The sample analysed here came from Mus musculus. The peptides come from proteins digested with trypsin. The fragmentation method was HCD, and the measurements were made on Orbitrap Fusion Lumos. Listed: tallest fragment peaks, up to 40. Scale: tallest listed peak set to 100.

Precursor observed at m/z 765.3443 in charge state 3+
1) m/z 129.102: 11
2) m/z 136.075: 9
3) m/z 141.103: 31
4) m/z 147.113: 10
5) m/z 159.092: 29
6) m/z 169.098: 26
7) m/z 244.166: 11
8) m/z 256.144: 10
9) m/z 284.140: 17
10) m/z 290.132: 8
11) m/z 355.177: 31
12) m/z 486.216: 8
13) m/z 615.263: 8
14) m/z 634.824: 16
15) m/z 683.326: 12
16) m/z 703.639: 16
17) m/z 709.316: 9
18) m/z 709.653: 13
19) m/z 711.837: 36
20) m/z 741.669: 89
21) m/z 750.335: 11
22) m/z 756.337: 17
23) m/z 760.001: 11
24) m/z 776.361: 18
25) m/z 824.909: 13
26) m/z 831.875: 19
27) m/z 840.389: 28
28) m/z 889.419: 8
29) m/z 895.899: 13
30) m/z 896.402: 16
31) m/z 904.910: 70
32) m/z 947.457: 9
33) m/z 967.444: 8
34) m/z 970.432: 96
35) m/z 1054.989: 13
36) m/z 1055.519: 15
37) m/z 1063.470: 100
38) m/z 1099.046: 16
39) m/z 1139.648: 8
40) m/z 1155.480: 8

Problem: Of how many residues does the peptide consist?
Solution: The peptide has 18 residues.

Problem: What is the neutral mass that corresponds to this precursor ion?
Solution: That works out to 2293.011 Da: (m/z − 1.00728) × 3.

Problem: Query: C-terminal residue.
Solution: Lysine (K).

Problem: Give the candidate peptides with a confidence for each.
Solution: APWMEQEGPEYWERETQK (prob. 99%)

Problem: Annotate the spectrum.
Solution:
129.102  y1-H2O
136.075  immonium Y
141.103  a2
147.113  y1
159.092  immonium W
169.098  b2
256.144  PW-CO internal
284.140  PW internal
355.177  b3
486.216  b4
615.263  b5
683.326  y10++
709.316  y16+++
709.653  y16+++ M+1
711.837  y11++
741.669  y17+++
776.361  y12++
831.875  y13-NH3++
840.389  y13++
895.899  y14-H2O++
896.402  y14-NH3++
904.910  y14++
970.432  y15++
1063.470  y16++
1155.480  b10